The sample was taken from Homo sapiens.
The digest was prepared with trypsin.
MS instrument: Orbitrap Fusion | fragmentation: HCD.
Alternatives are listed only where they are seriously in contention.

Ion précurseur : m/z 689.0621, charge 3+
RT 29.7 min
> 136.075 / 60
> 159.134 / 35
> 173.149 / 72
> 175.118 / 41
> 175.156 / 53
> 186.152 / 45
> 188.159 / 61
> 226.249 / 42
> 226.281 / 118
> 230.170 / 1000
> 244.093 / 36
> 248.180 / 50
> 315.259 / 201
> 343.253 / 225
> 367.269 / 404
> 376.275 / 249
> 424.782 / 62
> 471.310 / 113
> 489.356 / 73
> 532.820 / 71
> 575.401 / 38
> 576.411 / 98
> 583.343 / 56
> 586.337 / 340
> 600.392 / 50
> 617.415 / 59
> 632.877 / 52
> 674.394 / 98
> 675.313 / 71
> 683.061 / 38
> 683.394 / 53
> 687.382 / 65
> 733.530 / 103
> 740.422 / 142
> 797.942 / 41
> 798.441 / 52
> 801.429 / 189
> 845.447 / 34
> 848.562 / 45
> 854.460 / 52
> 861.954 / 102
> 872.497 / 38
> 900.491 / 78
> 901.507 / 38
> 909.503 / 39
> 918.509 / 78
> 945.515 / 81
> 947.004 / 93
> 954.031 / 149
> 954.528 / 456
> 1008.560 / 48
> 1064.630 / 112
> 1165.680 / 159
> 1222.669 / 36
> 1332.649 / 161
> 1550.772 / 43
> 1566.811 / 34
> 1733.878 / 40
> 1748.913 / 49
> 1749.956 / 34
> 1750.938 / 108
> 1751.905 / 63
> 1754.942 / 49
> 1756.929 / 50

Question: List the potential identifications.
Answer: (tmt)-IQDTNVTSEDK(tmt)K(tmt)
Match probability: 0.99

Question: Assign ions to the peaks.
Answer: 230.170: intact tag | 244.093: QD internal | 315.259: a1 | 343.253: b1 | 367.269: y2^2 | 376.275: y1 | 424.782: y3^2 | 471.310: b2 | 532.820: y5^2 | 583.343: y6^2 | 586.337: b3 | 632.877: y7^2 | 683.061: precursor-18^3 | 683.394: precursor-18^3 iso1 | 687.382: b4 | 733.530: y2 | 740.422: y9^2 | 797.942: y10^2 | 798.441: y10^2 iso1 | 801.429: b5 | 845.447: b11^2 | 848.562: y3 | 872.497: a6 | 900.491: b6 | 1064.630: y5 | 1165.680: y6 | 1332.649: b10

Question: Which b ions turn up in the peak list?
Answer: b1, b2, b3, b4, b5, b6, b10 and b11.

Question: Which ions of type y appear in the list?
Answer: y1, y2, y3, y5, y6, y7, y9 and y10.

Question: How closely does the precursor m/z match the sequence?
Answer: Error in ppm: -1.3 (calculated m/z 689.0630).